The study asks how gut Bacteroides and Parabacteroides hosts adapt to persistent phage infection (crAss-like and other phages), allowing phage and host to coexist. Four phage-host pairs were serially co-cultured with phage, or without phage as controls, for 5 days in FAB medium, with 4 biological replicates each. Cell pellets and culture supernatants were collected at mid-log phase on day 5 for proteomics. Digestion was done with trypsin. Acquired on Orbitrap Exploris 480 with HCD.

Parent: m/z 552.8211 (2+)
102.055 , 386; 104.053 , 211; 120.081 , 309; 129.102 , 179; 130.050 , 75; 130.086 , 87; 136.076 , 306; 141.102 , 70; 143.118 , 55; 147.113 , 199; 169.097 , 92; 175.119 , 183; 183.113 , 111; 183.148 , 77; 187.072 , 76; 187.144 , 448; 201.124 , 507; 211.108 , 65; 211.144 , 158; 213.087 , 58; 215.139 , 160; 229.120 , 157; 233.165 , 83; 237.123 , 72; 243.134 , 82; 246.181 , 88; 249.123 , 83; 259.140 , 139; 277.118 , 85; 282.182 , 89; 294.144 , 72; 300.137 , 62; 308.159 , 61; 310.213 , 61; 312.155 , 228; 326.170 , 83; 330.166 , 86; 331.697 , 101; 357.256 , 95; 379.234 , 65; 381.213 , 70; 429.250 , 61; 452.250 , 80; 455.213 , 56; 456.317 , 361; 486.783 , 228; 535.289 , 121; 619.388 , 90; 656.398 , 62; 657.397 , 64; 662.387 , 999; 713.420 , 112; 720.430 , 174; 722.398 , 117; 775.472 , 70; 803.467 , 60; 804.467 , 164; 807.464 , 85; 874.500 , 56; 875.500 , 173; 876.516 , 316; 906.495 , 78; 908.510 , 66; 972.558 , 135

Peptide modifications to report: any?
Modifications to report: none.

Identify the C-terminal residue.
Lysine, i.e. K.

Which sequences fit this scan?
EVTIPLAFSK, very high

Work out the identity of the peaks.
147.113 (y1) | 381.213 (y3) | 452.250 (y4) | 662.387 (y6) | 331.697 (y6 2+) | 775.472 (y7) | 876.516 (y8) | 229.120 (b2) | 330.166 (b3) | 129.102 (y1-H2O) | 130.086 (y1-NH3) | 379.234 (y7-H2O 2+) | 211.108 (b2-H2O) | 312.155 (b3-H2O) | 102.055 (a1) | 201.124 (a2) | 282.182 (internal PLA) | 429.250 (internal PLAF) | 120.081 (imm F)
Likely also present: MPAFGELPLK, charge 2, m/z 551.80; its peaks: 300.137 (b3) | 656.398 (y6) | 803.467 (y7) | 874.500 (y8)